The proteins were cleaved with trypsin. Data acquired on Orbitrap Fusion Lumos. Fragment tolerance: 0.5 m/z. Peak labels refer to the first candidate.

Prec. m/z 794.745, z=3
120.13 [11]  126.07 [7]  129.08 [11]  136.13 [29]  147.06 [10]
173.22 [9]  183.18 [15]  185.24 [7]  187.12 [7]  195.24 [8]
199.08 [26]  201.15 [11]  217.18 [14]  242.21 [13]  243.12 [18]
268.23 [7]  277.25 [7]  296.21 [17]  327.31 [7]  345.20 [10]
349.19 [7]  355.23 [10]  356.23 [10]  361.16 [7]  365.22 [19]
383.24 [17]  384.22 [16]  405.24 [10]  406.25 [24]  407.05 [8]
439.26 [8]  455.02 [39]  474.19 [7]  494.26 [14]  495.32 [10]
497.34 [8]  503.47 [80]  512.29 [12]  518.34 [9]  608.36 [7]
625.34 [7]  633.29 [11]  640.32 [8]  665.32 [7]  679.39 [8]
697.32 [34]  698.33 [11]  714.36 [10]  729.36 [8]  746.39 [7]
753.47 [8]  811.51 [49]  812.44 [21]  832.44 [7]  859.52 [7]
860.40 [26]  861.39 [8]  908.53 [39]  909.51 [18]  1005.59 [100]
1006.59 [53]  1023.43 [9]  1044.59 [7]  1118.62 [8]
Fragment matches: 147.06 y1+; 187.12 y3++; 714.36 y6+; 811.51 y7+; 406.25 y7++; 908.53 y8+; 455.02 y8++; 1005.59 y9+; 503.47 y9++; 183.18 b2+; 296.21 b3+; 512.29 b5+; 640.32 b6+; 697.32 b7+; 860.40 b8+; 1023.43 b9+; 633.29 b11++; 129.08 y1-H2O+; 242.21 y2-H2O+; 243.12 y2-NH3+; 355.23 y3-H2O+; 494.26 b5-H2O+; 679.39 b7-H2O+; 268.23 a3+; 832.44 a8+; 136.13 immonium Y; 698.33 b7+ 13C; 812.44 y7+ 13C; 861.39 b8+ 13C; 909.51 y8+ 13C; 1006.59 y9+ 13C
Rank 1: Q[-17.0265]ALTDQGYYLQLPPPPEDLLK
Probability: 70%